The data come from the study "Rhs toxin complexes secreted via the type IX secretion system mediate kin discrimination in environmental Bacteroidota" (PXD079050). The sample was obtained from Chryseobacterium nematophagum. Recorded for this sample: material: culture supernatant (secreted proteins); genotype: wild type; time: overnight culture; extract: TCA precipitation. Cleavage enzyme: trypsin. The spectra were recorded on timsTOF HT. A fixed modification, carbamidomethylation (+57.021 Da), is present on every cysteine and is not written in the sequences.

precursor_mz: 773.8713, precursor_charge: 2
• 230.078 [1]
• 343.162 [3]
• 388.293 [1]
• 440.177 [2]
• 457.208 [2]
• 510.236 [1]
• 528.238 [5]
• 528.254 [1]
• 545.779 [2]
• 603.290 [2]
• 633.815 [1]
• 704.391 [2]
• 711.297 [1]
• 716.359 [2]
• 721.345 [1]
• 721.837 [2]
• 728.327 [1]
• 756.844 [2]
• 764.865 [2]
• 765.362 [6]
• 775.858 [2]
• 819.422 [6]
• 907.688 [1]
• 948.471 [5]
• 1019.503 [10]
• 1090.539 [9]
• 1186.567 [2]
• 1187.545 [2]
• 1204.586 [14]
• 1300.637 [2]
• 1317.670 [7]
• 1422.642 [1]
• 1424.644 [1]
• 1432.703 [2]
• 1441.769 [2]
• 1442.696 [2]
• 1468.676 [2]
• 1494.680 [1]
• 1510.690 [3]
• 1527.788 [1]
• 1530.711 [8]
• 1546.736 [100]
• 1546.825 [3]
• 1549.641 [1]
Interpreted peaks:
| m/z | ion |
|---|---|
| 388.293 | y3 |
| 704.391 | y6 |
| 819.422 | y7 |
| 948.471 | y8 |
| 1019.503 | y9 |
| 1090.539 | y10 |
| 545.779 | y10(2+) |
| 1204.586 | y11 |
| 1317.670 | y12 |
| 716.359 | y13(2+) |
| 230.078 | b2 |
| 343.162 | b3 |
| 457.208 | b4 |
| 528.238 | b5 |
| 728.327 | b7 |
| 1186.567 | y11-H2O |
| 1300.637 | y12-NH3 |
| 440.177 | b4-NH3 |
| 510.236 | b5-H2O |
| 711.297 | b7-NH3 |
| 764.865 | prec-H2O(2+) |
| 765.362 | prec-NH3(2+) |
| 1546.736 | prec |
Top candidate: DNLNAAEDNSDLKK (confidence 0.99)
Molecular formula: C62H103N19O27
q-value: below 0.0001
Neutral mass: 1545.728 Da
Order not shown by the fragments: N9-D11, L12-K14